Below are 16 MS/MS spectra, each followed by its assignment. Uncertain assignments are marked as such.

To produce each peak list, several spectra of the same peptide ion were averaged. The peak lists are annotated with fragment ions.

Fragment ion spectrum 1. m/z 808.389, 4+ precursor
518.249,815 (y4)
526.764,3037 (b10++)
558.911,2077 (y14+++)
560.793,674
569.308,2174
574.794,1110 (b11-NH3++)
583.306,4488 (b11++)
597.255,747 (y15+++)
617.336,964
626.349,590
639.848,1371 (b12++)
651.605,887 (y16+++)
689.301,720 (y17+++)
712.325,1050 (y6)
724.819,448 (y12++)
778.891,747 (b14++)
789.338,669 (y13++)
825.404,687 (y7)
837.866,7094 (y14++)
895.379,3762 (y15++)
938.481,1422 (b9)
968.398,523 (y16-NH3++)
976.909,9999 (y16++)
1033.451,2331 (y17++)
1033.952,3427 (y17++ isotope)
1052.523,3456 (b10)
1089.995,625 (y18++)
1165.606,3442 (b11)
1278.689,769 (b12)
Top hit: LTSLHGSIENLIYDPEQNDEHIGHLDDR
Reliability: high

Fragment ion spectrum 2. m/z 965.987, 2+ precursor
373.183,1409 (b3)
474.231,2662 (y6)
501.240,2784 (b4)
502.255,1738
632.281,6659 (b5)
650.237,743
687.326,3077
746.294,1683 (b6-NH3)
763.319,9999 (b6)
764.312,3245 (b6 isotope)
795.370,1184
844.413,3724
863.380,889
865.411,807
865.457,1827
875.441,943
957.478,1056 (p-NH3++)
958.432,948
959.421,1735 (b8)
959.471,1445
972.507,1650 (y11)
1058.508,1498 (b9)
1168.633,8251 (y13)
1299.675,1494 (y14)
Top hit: MLQQMMPVVSQALGGAGGR
Reliability: high

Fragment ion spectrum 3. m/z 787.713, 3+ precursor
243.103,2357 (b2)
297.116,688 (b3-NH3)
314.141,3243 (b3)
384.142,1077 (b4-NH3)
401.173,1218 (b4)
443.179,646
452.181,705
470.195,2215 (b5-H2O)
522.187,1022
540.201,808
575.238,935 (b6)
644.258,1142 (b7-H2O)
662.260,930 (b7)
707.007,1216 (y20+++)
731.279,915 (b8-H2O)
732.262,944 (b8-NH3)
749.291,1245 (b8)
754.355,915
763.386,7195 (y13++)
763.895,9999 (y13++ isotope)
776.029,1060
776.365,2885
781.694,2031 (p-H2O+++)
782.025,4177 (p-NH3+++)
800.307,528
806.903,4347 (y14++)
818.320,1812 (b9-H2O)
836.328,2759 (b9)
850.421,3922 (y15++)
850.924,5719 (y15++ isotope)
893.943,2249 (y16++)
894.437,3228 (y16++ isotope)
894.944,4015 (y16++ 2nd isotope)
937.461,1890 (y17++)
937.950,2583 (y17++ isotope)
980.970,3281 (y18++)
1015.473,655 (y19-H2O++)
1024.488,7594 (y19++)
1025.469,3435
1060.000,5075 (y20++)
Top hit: NQASSSSSSPPPSAEFLRPC(+57.02)VR
Reliability: high

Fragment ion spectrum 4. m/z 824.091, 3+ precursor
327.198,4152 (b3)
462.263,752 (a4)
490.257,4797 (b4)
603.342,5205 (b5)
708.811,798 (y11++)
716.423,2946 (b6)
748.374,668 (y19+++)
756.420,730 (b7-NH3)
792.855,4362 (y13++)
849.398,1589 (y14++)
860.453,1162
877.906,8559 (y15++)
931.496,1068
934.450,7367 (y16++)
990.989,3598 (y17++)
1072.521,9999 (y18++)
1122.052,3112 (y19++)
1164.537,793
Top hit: NLVYIIGLPAHLC(+57.02)NESVLEC(+57.02)R
Reliability: high

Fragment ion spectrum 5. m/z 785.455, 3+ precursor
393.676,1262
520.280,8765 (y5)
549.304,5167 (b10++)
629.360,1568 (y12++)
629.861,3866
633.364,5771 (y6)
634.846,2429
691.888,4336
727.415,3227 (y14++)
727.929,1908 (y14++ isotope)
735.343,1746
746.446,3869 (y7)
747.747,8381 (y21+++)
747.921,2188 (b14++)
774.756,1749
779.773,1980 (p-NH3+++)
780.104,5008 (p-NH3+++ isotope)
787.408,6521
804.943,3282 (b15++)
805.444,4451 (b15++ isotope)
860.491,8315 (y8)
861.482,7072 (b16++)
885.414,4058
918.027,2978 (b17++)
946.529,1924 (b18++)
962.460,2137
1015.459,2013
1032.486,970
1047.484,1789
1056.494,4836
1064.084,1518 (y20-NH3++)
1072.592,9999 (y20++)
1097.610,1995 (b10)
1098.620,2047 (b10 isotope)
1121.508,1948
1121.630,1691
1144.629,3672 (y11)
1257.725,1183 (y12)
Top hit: LPPGPRPWPVIGNLNLIGPLPH
Reliability: high

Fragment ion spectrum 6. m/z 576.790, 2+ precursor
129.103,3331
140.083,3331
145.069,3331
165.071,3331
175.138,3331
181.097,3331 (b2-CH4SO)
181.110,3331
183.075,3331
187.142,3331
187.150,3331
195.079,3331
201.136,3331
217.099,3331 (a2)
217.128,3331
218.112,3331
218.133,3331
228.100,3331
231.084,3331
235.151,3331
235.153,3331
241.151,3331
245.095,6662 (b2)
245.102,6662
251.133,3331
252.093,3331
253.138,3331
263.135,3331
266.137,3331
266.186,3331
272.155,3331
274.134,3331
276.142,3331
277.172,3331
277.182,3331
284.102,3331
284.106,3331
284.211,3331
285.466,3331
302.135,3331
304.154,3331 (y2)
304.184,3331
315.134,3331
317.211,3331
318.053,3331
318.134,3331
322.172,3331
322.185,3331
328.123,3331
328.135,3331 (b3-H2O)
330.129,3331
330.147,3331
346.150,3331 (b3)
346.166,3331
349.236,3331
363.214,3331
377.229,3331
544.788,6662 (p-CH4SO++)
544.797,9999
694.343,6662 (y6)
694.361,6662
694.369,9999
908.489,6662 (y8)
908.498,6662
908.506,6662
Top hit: M(+15.99)PTLGAVYER
Reliability: high

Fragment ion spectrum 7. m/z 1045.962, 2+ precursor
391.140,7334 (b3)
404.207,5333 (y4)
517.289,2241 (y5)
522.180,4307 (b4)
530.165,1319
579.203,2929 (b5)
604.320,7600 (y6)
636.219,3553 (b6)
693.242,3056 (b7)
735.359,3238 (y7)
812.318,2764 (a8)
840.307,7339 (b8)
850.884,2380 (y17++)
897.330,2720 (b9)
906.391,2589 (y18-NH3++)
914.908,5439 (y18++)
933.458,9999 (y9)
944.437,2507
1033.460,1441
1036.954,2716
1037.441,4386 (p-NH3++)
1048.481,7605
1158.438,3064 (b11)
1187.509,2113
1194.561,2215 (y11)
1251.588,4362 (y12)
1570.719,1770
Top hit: MMQMGGGFGFNPTMSLGAEK
Reliability: very high

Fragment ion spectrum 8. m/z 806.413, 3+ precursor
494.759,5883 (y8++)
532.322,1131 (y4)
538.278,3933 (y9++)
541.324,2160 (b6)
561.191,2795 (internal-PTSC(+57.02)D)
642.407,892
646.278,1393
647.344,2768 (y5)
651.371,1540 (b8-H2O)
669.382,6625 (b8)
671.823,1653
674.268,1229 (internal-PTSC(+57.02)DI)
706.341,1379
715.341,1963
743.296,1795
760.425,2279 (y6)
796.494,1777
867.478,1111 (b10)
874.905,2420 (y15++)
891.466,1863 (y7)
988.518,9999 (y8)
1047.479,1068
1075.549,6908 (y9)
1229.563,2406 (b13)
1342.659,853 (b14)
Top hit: LLVSGAGAPTSC(+57.02)DISPMLDLLMR
Reliability: high

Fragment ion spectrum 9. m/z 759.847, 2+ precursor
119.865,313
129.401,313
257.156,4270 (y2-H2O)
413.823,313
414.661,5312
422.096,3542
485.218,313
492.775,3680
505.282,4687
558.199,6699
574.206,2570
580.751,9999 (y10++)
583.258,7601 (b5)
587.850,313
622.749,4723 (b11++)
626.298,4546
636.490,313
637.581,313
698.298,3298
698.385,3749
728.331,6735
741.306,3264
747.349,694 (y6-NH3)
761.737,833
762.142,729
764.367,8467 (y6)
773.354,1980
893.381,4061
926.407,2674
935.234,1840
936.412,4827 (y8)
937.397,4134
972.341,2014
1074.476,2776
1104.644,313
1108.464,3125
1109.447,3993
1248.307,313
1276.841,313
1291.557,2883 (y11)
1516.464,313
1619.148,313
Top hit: LNMSHGDHQSHQK
Reliability: high

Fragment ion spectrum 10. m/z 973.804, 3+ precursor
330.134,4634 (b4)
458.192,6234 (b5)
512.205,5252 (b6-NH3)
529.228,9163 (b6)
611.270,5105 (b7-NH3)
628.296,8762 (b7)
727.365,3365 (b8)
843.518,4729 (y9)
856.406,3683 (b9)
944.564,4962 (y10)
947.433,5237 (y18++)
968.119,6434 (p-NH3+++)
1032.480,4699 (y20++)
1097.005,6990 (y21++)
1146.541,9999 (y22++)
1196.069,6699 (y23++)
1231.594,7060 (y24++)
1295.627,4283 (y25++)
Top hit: NSGAQAVVEGIGDHGC(+57.02)EYMTGGTVVILGK
Reliability: high

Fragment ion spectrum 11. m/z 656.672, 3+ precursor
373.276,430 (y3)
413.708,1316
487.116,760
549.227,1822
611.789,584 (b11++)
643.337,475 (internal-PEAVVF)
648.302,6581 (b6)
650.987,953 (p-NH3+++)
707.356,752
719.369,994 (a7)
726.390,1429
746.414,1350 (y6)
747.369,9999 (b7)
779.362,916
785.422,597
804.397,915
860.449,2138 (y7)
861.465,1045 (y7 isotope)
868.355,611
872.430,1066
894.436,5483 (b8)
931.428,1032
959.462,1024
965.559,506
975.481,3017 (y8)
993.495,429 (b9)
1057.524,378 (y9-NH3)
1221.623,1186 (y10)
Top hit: NHPEAVVFVDNC(+57.02)NVILK
Reliability: very high

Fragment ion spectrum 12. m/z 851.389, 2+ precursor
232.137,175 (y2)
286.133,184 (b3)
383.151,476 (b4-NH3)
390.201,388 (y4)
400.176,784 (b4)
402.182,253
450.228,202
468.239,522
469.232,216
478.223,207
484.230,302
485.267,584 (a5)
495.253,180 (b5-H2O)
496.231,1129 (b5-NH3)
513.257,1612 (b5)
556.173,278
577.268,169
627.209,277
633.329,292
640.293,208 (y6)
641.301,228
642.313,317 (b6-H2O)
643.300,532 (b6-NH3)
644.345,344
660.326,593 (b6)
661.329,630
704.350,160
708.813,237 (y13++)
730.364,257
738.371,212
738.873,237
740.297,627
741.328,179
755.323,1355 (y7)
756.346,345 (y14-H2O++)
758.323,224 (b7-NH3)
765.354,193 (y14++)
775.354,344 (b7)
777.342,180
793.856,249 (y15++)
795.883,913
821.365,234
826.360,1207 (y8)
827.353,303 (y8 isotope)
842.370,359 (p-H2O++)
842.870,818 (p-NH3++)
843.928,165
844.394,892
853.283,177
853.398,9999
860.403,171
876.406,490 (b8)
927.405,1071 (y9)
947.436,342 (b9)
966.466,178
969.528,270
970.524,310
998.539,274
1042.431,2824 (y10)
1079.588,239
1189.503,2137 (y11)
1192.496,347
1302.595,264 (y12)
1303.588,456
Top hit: N(+0.98)GINLFDTADSYGTGR
Reliability: very high

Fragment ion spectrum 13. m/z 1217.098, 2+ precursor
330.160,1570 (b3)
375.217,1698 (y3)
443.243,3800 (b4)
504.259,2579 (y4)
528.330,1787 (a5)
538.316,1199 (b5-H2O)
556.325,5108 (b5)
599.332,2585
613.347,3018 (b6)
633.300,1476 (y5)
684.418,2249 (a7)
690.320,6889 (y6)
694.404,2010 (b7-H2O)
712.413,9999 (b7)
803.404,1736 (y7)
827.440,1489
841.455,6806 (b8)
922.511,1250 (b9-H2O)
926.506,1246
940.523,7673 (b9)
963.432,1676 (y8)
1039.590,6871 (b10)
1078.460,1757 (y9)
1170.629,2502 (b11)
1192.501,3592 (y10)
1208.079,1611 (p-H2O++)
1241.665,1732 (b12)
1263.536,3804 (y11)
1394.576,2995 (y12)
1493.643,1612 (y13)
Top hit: LSELLGVEVVMANDC(+57.02)IGEEVEK
Reliability: very high

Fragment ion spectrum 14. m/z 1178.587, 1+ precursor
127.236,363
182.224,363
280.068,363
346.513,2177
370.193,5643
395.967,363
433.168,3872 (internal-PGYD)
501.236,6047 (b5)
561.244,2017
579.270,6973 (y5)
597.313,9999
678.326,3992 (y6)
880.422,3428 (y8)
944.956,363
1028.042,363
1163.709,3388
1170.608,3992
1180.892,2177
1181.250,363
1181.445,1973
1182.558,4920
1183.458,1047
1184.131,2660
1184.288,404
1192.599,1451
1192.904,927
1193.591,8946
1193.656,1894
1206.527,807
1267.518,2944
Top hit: NIAAMVPGYDK
Reliability: high

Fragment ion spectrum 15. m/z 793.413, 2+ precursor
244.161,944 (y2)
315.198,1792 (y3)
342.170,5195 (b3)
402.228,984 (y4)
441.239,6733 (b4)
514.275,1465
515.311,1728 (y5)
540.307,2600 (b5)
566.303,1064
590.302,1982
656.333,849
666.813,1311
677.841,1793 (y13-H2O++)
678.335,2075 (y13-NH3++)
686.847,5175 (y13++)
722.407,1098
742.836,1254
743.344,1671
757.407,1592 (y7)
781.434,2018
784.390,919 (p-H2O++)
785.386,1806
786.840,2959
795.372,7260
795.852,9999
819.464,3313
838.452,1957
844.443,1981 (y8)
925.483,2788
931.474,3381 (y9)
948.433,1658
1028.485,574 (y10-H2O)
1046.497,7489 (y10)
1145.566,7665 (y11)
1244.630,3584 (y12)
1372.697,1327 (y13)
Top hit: NVQVVDSSNQLSAPK
Reliability: very high

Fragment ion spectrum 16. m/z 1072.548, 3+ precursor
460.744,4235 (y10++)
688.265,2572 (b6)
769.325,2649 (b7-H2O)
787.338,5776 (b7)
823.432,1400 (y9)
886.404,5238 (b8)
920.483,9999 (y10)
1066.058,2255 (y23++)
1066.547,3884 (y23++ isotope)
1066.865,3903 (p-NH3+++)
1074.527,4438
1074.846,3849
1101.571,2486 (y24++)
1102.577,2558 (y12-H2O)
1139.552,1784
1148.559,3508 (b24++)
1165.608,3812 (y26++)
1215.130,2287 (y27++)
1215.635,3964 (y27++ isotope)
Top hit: NTELDDVVGAAADATAGGRPTLSLPPPPGAAASR
Reliability: low

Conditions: The sample was taken from Zea mays. The data were collected using CID fragmentation.